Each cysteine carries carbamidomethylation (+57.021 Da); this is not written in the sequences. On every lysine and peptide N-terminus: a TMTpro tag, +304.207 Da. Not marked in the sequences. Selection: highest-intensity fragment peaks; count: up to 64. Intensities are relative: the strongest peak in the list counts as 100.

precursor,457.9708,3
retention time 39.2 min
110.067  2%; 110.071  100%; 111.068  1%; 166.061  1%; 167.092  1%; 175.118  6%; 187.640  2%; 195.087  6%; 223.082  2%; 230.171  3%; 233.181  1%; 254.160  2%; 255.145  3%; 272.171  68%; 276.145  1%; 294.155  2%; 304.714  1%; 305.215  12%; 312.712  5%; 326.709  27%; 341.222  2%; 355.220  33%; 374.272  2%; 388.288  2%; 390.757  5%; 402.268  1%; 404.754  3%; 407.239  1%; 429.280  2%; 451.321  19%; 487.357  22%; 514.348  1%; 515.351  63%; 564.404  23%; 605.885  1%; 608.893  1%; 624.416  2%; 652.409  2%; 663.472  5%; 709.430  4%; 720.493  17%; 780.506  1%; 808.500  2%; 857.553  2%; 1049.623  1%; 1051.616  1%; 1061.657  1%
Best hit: PLHGVLK (85%)
Monoisotopic mass: 1370.8895 Da
Mass error: +0.8 ppm
Matched intensity: 75%
Observed mass: 1370.891 Da
Order taken from the database: none
Explained peaks:
110.067  2% = unknown; 110.071  100% = H immonium; 111.068  1% = unknown; 166.061  1% = unknown; 167.092  1% = internal HG-CO; 175.118  6% = unknown; 187.640  2% = unknown; 195.087  6% = internal HG; 223.082  2% = unknown; 230.171  3% = unknown; 233.181  1% = unknown; 254.160  2% = unknown; 255.145  3% = unknown; 272.171  68% = unknown; 276.145  1% = unknown; 294.155  2% = internal HGV; 304.714  1% = unknown; 305.215  12% = whole tag; 312.712  5% = unknown; 326.709  27% = b3^2+; 341.222  2% = unknown; 355.220  33% = b4^2+; 374.272  2% = a1; 388.288  2% = unknown; 390.757  5% = unknown; 402.268  1% = b1; 404.754  3% = b5^2+; 407.239  1% = internal LHGV; 429.280  2% = y5^2+; 451.321  19% = y1; 487.357  22% = a2; 514.348  1% = unknown; 515.351  63% = b2; 564.404  23% = y2; 605.885  1% = unknown; 608.893  1% = unknown; 624.416  2% = a3; 652.409  2% = b3; 663.472  5% = y3; 709.430  4% = b4; 720.493  17% = y4; 780.506  1% = a5; 808.500  2% = b5; 857.553  2% = y5; 1049.623  1% = unknown; 1051.616  1% = unknown; 1061.657  1% = unknown

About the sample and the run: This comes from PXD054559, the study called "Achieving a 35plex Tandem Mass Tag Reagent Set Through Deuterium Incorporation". The origin of the sample is Homo sapiens. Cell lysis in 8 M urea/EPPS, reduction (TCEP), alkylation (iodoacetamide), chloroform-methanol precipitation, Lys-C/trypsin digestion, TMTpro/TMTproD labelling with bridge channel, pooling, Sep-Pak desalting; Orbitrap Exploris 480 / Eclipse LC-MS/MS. Experimental condition: material: cells. Protein digestion was performed with trypsin. How were the ions fragmented? By HCD.